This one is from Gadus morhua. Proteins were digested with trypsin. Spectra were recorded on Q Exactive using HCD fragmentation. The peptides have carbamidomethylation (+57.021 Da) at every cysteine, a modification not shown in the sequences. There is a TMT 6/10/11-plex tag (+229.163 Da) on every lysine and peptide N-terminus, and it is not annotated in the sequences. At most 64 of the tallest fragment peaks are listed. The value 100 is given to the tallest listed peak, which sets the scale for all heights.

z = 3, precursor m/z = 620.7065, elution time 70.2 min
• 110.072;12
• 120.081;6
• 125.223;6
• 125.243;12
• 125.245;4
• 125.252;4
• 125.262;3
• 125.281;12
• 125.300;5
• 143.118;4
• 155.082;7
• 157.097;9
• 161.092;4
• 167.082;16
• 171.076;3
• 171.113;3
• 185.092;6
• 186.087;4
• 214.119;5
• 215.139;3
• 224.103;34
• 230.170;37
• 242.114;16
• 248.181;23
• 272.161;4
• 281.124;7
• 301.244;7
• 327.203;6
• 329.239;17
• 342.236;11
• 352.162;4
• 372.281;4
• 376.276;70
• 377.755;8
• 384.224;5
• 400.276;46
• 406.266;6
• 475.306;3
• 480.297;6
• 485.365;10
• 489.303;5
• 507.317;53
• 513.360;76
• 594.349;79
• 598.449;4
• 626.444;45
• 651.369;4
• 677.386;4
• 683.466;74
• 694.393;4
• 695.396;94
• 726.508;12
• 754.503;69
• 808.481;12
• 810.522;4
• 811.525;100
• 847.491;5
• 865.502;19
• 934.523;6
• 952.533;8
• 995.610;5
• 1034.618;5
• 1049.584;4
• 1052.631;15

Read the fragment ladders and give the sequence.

From precursor m/z 620.7065 and charge 3+, the neutral mass comes to 1859.098 Da.

y ladder from the C-terminus, baseline water + proton = 19.018:
y1 376.276: +357.258 = K(+229.16)
y2 507.317: +131.041 = M
y3 594.349: +87.032 = S
y4 695.396: +101.047 = T
y5 808.481: +113.085 = L/I
y6 865.502: +57.021 = G
y7 952.533: +87.031 = S
y8 1049.584: +97.051 = P
Final y -> MH+: 810.52 = an open gap

Series: b; read from: N-terminus; start: a proton (1.007):
b1 329.239: +328.232 = V with the terminal +229.16
b2 400.276: +71.037 = A
b3 513.360: +113.084 = L/I
b4 626.444: +113.084 = L/I
b5 683.466: +57.022 = G
b6 754.503: +71.037 = A
b7 811.525: +57.022 = G
b9 995.610: +184.085 = possibly P + S (order not shown)
b10 1052.631: +57.021 = G

The peptide comes out as VAIIGAGPSGLTSMK, calculated mass 1859.096 Da. These steps cannot tell L from I.

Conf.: confident
Annotation:
143.118 → int(IG-CO)
155.082 → int(GP)
157.097 → int(PS-CO)
167.082 → int(PS-H2O)
171.113 → int(IG)
185.092 → int(PS)
186.087 → int(GAG)
215.139 → int(LT)
224.103 → int(GPS-H2O)
230.170 → whole tag
242.114 → int(GPS)
272.161 → int(GLT)
301.244 → a1
329.239 → b1
372.281 → a2
376.276 → y1
400.276 → b2
485.365 → a3
489.303 → y2-H2O
507.317 → y2
513.360 → b3
594.349 → y3
598.449 → a4
626.444 → b4
677.386 → y4-H2O
683.466 → b5
695.396 → y4
726.508 → a6
754.503 → b6
808.481 → y5
811.525 → b7
847.491 → y6-H2O
865.502 → y6
934.523 → y7-H2O
952.533 → y7
995.610 → b9
1034.618 → b10-H2O
1049.584 → y8
1052.631 → b10